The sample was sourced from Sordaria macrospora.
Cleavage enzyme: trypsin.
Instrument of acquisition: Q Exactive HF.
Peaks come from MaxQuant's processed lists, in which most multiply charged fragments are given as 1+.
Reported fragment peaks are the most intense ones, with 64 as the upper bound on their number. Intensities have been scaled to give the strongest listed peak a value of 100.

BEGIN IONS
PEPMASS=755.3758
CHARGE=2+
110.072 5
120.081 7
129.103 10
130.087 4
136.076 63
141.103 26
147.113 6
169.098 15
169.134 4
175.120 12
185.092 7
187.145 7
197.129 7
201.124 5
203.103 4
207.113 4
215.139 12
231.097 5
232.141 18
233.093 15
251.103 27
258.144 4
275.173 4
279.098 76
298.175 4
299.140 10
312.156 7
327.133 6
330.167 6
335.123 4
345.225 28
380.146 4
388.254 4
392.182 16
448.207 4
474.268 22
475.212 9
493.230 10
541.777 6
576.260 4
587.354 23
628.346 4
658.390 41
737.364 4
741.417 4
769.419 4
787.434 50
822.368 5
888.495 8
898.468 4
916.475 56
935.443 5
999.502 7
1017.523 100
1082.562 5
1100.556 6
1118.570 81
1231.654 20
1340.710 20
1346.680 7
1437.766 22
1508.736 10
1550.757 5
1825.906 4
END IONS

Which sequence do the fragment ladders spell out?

The 2+ precursor ion, m/z 755.3758, has neutral mass 1508.737 Da.

The y-ion series, read from the C-terminus, with a start of 19.018 (water plus a proton):
y1 175.120: +156.102 = R
y2 232.141: +57.021 = G
y3 345.225: +113.084 = L/I
y4 474.268: +129.043 = E
y5 587.354: +113.086 = L/I
y6 658.390: +71.036 = A
y7 787.434: +129.044 = E
y8 916.475: +129.041 = E
y9 1017.523: +101.048 = T
y10 1118.570: +101.047 = T
y11 1231.654: +113.084 = L/I
y12 1346.680: +115.026 = D
Spacing between the final y ion and MH+: 163.06 = Y

Reading from the N-terminal end, the b series starts at a proton (1.007):
b2 279.098: +278.091 = possibly D + Y, or F + M, or M + M(+15.99) (order not shown)
b3 392.182: +113.084 = L/I
b4 493.230: +101.048 = T

For the matched peptide, YDLTTEEALELGR, the calculated mass is 1508.736 Da. The mass differences alone cannot distinguish L from I.

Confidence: 0.99
Assignments: 1017.523 y9; 1118.570 y10; 279.098 b2; 136.076 imm. Y; 916.475 y8; 787.434 y7; 658.390 y6; 345.225 y3; 251.103 a2; 587.354 y5; 474.268 y4; 1231.654 y11; 232.141 y2; 392.182 b3; 215.139 int LT; 175.120 y1; 493.230 b4; 187.145 int LT-CO; 185.092 int TT-H2O; 312.156 int DLT-H2O; 197.129 int LT-H2O; 1346.680 y12; 330.167 int DLT; 1100.556 y10-H2O; 231.097 int TE; 203.103 int TT; 769.419 y7-H2O; 898.468 y8-H2O